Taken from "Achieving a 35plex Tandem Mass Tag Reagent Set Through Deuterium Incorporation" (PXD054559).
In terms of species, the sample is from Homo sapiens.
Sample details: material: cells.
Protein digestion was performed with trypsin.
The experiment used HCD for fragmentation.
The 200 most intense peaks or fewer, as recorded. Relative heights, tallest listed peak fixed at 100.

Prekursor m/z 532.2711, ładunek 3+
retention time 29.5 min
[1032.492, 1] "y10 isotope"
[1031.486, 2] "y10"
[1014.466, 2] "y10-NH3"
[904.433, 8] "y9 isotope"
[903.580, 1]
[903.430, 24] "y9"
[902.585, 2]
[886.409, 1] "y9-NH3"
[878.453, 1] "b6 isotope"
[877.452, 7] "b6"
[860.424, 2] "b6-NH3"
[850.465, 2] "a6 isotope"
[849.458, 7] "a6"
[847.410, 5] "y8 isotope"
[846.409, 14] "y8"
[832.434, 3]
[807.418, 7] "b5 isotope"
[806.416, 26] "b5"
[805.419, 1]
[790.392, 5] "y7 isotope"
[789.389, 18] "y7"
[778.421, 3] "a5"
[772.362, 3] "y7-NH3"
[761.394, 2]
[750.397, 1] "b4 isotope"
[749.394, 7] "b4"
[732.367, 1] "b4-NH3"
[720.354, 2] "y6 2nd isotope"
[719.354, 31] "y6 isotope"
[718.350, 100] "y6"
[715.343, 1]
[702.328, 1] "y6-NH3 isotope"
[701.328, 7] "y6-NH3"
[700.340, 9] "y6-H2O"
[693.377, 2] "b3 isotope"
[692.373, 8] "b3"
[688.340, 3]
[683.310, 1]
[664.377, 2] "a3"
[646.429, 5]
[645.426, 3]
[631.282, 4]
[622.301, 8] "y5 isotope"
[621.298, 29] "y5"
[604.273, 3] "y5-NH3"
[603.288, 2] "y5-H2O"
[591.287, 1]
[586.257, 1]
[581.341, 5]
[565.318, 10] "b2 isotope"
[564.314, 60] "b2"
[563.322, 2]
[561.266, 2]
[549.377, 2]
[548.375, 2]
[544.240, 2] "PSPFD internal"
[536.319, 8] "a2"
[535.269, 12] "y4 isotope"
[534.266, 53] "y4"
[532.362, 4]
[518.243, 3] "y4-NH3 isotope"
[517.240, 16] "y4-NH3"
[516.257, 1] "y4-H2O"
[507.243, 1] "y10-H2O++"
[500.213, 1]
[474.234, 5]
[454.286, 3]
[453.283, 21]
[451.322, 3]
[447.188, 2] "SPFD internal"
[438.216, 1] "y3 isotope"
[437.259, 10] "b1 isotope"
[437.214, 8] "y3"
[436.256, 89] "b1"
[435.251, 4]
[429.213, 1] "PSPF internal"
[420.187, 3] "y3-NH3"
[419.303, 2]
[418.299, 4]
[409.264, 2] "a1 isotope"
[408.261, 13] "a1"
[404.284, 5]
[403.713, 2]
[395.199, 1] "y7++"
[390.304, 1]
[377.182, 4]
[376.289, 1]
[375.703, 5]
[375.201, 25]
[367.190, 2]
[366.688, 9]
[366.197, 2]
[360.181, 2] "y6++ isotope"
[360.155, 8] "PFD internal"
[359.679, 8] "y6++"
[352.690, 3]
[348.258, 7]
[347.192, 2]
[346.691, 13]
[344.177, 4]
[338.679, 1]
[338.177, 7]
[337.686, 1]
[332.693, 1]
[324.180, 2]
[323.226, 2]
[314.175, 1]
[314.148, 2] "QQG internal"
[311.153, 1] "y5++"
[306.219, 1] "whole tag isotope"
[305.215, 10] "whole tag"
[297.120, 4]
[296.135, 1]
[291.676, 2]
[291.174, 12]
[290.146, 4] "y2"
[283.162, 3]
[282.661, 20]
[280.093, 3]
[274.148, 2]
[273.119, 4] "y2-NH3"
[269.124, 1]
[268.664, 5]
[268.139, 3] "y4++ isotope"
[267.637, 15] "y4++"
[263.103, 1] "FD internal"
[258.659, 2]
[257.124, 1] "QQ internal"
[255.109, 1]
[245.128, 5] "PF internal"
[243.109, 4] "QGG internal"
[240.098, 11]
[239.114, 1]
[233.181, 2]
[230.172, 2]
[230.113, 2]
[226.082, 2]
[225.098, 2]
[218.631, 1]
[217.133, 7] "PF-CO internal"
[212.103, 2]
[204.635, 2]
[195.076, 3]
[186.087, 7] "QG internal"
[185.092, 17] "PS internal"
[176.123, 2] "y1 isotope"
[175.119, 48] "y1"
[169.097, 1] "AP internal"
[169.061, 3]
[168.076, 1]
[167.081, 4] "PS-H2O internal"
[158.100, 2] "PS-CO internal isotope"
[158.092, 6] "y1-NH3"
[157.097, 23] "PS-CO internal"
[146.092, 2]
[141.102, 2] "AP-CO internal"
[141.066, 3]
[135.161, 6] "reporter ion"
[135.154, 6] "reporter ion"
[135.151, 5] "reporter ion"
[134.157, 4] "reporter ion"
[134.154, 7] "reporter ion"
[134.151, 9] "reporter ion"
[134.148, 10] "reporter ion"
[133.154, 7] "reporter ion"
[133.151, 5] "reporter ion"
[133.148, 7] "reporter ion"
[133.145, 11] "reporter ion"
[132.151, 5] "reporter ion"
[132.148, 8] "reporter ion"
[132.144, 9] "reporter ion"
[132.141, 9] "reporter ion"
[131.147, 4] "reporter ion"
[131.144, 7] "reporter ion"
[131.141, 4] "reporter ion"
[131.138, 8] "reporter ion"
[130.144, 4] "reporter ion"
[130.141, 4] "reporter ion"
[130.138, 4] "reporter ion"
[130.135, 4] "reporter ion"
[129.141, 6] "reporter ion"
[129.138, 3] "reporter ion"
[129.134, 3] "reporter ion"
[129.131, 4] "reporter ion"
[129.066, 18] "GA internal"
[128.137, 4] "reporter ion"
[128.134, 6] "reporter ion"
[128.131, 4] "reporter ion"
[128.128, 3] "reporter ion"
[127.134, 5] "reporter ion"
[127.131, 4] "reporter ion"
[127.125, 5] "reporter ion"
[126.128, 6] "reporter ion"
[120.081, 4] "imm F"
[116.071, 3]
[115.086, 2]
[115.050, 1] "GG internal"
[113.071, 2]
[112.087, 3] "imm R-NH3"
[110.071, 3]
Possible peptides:
1. (tmtpro)-MQQGGAPSPFDR, very strong
Intensity explained: 78% | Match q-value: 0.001 | Precursor neutral mass: 1593.791 Da | Cleavage: one end was not made by the enzyme | Order not fixed by the main ion series: none